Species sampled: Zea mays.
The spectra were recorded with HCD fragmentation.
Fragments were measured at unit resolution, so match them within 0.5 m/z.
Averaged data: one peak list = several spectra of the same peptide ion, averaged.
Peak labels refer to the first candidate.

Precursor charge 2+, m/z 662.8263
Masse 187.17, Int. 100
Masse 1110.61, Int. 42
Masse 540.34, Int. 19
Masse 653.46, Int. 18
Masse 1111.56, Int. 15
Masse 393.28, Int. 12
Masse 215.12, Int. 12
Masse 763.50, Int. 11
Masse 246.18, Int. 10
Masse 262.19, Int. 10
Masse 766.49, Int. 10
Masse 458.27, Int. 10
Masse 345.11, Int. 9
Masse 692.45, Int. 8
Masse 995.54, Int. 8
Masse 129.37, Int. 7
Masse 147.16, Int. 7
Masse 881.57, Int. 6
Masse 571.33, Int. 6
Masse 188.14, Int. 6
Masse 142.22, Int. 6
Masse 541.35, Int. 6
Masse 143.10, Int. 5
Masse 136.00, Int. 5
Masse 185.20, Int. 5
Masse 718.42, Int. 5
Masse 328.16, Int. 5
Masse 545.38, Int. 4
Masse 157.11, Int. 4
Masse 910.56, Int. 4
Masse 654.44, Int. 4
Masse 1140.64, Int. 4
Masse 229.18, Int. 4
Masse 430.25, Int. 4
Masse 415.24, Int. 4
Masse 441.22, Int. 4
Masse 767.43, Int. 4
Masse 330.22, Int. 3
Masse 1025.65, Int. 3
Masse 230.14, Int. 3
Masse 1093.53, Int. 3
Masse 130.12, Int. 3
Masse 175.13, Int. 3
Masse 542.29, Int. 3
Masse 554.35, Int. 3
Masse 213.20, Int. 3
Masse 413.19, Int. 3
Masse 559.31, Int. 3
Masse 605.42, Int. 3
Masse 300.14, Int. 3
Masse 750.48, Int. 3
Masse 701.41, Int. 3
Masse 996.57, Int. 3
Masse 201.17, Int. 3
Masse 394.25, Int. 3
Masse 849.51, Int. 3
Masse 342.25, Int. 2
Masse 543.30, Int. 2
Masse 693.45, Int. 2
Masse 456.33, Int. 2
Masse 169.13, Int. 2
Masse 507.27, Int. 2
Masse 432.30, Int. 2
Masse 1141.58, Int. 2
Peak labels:
147.16	y1 +K
262.19	y2 +D
393.28	y3 +M
540.34	y4 +F
653.46	y5 +L
766.49	y6 +I
881.57	y7 +D
995.54	y8 +N
1110.61	y9 +D
215.12	b2 +TI
330.22	b3 +D
559.31	b5 +ND
130.12	y1-NH3
1093.53	y9-NH3
187.17	a2
394.25	y3 13C
996.57	y8 13C
1111.56	y9 13C
Interpretation: TIDNDILFMDK
Chance of being right: 99%
Next best: none found
Explained intensity: 58%; Bond coverage: 9 of 10; Residues the ladder does not order: T1-I2